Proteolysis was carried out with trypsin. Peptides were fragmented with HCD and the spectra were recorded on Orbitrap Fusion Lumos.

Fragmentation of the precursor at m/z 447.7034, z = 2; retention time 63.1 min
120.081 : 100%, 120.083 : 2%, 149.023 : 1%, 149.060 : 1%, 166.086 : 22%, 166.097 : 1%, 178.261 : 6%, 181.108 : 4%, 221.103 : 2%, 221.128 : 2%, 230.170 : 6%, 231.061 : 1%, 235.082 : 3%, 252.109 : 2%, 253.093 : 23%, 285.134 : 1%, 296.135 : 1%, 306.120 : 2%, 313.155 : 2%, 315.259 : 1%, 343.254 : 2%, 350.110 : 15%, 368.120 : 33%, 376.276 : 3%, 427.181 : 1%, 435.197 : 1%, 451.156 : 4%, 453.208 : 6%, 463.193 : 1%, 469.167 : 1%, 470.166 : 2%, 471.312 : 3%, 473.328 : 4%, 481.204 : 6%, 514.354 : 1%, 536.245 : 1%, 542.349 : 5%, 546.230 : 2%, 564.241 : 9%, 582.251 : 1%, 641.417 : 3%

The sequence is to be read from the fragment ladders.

The precursor appears at m/z 447.7034 with charge 2+; its neutral mass is 893.392 Da.

b series, read from the N-terminus, starting from a proton (1.007):
b2 253.093: +252.086 = perhaps D + H (order unknown)
b3 368.120: +115.027 = D
b4 481.204: +113.084 = L/I
b5 582.251: +101.047 = T
MH+ - H2O - last b ion: 294.14 = possibly F + F

Putting the steps together: [gap 252.086]DLT[gap 294.14]. This is not a full sequence. Each L may be isoleucine.

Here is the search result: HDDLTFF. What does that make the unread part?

HD weighs 252.086, for the gap of 252.086.
FF weighs 294.137, for the gap of 294.14.
Peptide mass: 893.392 Da (calculated).

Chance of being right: 95%
Assignments:
120.081 → imm. F
368.120 → b3
253.093 → b2
166.086 → y1
350.110 → b3-H2O
564.241 → b5-H2O
481.204 → b4
453.208 → a4
235.082 → b2-H2O
313.155 → y2
231.061 → DD internal
582.251 → b5
463.193 → b4-H2O